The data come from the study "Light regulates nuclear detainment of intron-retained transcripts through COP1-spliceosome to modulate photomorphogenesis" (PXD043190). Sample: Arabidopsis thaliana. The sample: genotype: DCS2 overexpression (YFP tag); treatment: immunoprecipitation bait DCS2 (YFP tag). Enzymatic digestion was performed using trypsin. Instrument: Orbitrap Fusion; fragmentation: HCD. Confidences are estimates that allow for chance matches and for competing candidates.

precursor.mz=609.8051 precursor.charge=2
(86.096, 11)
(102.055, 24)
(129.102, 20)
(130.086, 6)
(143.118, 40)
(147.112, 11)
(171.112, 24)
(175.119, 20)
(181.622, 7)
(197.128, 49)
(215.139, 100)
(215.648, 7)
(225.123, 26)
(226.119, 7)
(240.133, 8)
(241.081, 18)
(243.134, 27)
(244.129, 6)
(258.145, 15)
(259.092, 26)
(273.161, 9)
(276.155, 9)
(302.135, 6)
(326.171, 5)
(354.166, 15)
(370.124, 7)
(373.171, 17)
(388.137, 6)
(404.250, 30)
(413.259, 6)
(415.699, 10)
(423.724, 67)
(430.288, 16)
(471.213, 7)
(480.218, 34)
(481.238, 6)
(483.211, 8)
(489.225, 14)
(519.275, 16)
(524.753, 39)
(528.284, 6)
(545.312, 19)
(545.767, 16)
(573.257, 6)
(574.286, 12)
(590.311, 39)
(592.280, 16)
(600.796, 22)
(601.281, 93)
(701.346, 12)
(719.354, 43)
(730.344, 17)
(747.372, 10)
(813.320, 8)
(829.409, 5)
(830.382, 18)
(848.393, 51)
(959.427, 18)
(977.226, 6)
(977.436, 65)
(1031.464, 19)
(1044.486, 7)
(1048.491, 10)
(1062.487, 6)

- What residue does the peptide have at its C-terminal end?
  Arginine, i.e. R.

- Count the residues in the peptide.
  Length: 11 residues.

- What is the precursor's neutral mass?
  1217.596 Da, where the mass equals 2 times (m/z − 1.00728).

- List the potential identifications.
  AVSDVSDDVRR
ID confidence: confident

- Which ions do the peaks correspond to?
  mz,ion
143.12,a2
171.11,b2
175.12,y1
240.13,b3-H2O
258.15,b3
302.14,int VSD
373.17,b4
413.26,y3-NH3
423.72,y7++
430.29,y3
481.24,y8++
524.75,y9++
528.28,y4-NH3
545.31,y4
574.29,y10++
600.80,parent-H2O++
730.34,y6-NH3
747.37,y6
829.41,y7-NH3
1031.46,y9-NH3
1044.49,b10
1048.49,y9

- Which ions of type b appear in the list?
  b2, b3, b4 and b10.

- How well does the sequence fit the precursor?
  Theory gives m/z 609.8073; the error is then -3.6 ppm.